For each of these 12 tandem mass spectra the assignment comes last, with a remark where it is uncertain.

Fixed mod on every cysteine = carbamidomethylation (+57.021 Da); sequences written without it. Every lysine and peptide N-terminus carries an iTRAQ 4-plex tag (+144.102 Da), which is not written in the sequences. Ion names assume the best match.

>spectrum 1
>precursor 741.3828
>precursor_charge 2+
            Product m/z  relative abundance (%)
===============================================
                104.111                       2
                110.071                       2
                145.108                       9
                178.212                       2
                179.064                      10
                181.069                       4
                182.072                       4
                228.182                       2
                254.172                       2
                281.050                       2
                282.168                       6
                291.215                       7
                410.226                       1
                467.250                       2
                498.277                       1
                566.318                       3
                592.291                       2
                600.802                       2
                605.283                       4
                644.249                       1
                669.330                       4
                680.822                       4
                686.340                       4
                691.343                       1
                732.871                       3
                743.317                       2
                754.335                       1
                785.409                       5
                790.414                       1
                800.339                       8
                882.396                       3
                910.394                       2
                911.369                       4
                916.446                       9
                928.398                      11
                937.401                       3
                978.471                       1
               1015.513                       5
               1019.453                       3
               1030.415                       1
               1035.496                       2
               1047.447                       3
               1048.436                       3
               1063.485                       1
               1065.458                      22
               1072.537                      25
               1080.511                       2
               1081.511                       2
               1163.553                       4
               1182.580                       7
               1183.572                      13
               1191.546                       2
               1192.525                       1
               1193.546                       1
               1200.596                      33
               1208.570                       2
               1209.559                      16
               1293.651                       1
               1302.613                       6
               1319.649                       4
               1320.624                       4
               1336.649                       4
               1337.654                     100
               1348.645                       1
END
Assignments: none
Hits: unknown
Measured neutral mass: 1480.751 Da

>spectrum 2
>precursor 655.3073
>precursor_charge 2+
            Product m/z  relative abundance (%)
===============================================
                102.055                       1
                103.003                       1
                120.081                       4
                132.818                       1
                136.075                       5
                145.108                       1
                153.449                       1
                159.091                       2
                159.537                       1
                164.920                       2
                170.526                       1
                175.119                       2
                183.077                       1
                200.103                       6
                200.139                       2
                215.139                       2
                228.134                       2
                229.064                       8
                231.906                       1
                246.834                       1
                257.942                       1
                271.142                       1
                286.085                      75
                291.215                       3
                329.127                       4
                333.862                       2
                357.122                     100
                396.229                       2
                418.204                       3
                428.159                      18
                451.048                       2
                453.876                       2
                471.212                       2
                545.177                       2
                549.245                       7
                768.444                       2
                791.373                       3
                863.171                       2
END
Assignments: none
Hits: unassigned
Measured neutral mass: 1308.600 Da

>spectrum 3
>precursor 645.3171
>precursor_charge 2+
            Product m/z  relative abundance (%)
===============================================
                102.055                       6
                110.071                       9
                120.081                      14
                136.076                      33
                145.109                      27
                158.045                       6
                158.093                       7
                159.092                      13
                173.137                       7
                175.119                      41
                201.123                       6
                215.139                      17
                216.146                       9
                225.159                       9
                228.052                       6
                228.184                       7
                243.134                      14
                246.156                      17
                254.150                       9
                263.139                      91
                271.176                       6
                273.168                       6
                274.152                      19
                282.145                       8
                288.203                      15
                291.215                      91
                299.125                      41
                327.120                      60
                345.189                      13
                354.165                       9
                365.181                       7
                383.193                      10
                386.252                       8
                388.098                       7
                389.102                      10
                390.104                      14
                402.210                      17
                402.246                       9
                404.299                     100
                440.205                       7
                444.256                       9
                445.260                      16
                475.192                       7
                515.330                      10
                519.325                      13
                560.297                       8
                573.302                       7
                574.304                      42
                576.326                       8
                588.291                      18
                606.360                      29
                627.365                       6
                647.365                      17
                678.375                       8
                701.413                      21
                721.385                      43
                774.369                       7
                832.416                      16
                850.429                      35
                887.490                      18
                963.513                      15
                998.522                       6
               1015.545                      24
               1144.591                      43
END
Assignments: none
Hits: unidentified
Measured neutral mass: 1288.620 Da

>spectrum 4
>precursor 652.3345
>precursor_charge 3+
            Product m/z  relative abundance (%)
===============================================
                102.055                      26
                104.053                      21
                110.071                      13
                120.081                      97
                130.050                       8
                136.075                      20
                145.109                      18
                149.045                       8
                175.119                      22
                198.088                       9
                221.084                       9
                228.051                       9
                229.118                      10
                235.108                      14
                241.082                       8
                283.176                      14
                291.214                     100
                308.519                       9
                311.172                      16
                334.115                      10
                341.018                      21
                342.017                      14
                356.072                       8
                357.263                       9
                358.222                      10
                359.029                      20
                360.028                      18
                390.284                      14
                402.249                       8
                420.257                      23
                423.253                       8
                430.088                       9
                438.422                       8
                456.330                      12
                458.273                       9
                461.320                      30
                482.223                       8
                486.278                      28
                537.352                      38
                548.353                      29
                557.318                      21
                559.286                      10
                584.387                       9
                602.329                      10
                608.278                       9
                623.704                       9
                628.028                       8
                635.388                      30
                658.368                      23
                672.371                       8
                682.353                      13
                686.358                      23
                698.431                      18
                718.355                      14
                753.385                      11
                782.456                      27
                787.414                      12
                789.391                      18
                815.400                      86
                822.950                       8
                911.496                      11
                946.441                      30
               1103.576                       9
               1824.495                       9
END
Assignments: none
Hits: unidentified
Measured neutral mass: 1953.982 Da

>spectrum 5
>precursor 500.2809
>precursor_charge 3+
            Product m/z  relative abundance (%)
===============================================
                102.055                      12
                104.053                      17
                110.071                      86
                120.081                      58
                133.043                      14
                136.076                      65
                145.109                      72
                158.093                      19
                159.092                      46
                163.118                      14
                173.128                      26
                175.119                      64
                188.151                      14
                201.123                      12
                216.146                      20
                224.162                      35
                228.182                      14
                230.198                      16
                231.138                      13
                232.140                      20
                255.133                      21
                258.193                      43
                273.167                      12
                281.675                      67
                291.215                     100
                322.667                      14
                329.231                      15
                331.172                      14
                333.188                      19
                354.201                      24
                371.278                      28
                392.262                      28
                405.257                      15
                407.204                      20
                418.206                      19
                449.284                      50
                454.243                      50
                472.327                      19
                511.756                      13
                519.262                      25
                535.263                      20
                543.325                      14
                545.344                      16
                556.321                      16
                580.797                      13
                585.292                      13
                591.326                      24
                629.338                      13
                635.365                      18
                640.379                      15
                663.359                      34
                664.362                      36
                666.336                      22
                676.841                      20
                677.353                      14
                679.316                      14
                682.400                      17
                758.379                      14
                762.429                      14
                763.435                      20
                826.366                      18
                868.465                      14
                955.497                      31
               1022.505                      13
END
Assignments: none
Hits: unidentified
Measured neutral mass: 1497.821 Da

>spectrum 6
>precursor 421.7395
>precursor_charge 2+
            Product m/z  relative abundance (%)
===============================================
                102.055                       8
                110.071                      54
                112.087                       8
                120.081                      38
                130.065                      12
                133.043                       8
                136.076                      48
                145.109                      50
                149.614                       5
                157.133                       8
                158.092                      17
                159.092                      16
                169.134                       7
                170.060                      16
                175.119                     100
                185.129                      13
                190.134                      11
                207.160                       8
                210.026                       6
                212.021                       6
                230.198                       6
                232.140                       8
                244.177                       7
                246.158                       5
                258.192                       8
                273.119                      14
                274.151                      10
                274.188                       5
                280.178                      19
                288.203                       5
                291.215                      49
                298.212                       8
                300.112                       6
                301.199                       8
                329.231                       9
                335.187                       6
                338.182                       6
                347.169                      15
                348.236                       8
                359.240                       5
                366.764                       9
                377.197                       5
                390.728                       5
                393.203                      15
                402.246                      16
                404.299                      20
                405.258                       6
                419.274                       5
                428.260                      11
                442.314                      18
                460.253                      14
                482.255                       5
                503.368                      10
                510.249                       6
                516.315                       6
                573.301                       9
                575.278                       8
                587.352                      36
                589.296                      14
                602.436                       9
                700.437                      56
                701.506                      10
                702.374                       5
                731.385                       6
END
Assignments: none
Hits: unknown
Measured neutral mass: 841.464 Da

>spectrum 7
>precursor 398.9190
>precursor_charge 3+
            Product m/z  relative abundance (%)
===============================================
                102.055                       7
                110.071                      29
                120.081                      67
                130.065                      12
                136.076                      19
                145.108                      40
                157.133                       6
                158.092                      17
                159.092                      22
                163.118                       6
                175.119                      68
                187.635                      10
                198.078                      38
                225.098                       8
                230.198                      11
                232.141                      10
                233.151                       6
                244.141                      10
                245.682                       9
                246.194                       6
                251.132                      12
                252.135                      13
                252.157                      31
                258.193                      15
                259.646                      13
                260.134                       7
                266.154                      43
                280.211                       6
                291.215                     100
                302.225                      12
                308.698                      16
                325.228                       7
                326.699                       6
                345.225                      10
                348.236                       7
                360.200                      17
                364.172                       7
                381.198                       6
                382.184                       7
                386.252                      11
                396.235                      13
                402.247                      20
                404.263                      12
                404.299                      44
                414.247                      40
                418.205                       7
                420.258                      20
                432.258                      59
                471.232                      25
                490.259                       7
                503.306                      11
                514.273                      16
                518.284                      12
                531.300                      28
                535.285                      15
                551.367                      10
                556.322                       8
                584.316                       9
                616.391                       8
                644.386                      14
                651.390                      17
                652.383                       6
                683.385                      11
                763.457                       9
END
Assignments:
- y1, 291.22
- y2, 404.30
- y3, 551.37
- b3, 531.30
- b3²⁺, 266.15
- b4, 644.39
- b5²⁺, 396.24
- b3-NH3, 514.27
- a3, 503.31
- a4, 616.39
- imm(E), 102.06
- imm(F), 120.08
- whole tag, 145.11
Hits:
#1 RTELFLK (0.35)
Measured neutral mass: 1193.735 Da

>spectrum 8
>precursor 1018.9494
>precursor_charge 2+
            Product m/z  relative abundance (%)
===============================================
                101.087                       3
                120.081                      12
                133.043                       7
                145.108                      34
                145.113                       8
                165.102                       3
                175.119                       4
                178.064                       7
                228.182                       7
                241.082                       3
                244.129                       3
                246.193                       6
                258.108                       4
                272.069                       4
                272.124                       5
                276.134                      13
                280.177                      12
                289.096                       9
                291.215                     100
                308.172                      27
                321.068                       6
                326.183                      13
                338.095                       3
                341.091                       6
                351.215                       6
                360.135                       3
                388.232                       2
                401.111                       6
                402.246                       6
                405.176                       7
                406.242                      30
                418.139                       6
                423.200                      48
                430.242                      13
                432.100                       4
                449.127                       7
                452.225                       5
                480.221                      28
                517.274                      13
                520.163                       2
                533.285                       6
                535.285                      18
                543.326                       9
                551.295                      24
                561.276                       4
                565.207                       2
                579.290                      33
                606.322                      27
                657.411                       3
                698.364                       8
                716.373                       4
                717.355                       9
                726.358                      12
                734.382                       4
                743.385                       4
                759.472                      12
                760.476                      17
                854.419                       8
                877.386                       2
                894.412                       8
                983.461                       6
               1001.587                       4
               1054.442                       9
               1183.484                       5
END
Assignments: none
Hits: no peptide assigned
Measured neutral mass: 2035.884 Da

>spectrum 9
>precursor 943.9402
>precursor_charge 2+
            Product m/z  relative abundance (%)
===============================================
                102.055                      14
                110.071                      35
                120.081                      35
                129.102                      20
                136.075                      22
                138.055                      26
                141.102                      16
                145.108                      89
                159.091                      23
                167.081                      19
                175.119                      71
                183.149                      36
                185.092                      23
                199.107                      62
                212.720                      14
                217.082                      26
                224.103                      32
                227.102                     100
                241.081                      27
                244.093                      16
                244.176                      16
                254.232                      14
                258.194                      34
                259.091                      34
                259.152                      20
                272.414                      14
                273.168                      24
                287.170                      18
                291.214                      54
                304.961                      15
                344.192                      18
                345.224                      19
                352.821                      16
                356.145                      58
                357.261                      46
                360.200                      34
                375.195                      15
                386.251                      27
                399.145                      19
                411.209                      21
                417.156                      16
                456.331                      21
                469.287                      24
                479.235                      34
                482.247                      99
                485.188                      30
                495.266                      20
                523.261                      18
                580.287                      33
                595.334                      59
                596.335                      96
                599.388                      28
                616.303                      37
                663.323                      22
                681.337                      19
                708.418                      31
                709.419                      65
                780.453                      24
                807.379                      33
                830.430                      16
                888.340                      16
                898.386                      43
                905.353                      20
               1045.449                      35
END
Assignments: none
Hits: none found
Measured neutral mass: 1885.866 Da

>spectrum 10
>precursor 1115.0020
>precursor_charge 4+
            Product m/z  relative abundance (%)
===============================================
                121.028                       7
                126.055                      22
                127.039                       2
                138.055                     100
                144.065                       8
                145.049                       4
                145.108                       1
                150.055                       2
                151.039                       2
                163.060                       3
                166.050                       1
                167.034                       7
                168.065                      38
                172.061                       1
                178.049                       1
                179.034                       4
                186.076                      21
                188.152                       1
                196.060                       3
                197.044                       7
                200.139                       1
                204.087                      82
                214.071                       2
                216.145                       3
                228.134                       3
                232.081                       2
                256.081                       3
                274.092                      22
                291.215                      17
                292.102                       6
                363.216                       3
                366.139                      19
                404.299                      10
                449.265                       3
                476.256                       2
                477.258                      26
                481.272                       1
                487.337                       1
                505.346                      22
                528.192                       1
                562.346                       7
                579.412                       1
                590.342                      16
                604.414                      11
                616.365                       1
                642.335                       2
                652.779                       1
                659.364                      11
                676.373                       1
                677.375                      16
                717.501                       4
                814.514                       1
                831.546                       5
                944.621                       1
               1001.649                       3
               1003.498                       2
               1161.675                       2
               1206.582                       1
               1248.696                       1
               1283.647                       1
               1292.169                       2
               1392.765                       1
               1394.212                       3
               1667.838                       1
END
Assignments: none
Hits: none found
Measured neutral mass: 4455.979 Da

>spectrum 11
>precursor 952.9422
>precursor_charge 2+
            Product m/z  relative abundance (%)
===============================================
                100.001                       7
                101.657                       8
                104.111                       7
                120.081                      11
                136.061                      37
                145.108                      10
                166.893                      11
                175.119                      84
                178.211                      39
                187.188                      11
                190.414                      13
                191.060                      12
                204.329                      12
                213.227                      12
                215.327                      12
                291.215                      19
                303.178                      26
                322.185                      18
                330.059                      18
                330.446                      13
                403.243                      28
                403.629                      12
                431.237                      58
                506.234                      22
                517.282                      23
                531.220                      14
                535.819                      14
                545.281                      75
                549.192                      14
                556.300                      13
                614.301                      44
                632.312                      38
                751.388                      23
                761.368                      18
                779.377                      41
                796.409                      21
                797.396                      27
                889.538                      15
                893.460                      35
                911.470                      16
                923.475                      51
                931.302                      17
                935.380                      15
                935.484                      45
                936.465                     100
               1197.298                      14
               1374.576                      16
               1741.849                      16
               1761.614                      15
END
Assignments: none
Hits: no confident match
Measured neutral mass: 1903.870 Da

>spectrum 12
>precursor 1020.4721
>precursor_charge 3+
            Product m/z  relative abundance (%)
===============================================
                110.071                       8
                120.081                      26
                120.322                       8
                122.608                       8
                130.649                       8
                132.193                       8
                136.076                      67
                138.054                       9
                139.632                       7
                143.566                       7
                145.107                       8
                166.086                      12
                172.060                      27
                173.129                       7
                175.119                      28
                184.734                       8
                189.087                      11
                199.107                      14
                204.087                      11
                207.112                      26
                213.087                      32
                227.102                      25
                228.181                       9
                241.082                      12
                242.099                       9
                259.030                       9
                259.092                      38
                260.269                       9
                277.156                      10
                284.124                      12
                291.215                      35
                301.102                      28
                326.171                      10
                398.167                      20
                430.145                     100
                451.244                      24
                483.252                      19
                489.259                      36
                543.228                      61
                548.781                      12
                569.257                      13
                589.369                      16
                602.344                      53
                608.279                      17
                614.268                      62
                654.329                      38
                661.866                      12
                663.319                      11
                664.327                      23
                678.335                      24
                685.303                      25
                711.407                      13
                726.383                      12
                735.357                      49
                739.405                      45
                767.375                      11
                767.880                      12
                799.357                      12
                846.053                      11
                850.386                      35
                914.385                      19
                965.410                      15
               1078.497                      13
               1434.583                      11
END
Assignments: none
Hits: unknown
Measured neutral mass: 3058.394 Da

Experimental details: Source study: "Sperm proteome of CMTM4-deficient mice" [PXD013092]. Source organism: Mus musculus. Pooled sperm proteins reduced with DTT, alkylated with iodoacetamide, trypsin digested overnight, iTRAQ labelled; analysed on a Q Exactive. Sample conditions: material: sperm; itraq mix: Cmtm4 knockout and wild type. Protease for the digest: trypsin. MS/MS acquired on Q Exactive.